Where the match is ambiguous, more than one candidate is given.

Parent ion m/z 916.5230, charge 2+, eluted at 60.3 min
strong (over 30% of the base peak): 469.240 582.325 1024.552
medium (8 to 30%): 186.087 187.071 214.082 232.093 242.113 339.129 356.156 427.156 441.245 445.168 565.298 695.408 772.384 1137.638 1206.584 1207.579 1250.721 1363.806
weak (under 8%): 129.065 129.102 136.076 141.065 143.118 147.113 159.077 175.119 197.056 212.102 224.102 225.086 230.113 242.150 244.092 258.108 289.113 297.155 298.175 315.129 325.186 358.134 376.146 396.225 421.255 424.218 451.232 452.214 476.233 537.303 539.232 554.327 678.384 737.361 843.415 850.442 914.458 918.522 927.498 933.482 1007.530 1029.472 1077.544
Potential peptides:
  (+57.02)-SPNILLIPGTSSVAHLR: leaning
Observed mass: 1831.031 Da
Fragment assignments:
175.119: y1+ +R
927.498: y9+
1024.552: y10+ +P
1137.638: y11+ +I
1250.721: y12+ +L
1363.806: y13+ +L
242.113: b2+ +(+57.02)-SP
356.156: b3+ +N
469.240: b4+ +I
582.325: b5+ +L
695.408: b6+ +L
1007.530: y10-NH3+
224.102: b2-H2O+
339.129: b3-NH3+
451.232: b4-H2O+
452.214: b4-NH3+
565.298: b5-NH3+
678.384: b6-NH3+
441.245: a4+
554.327: a5+
141.065: internal GT-H2O
159.077: internal GT
212.102: internal PN
325.186: internal PNI
421.255: internal VAHL

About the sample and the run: Source organism: Escherichia coli. For digestion, trypsin was used. Spectra from Q Exactive, fragmentation method HCD.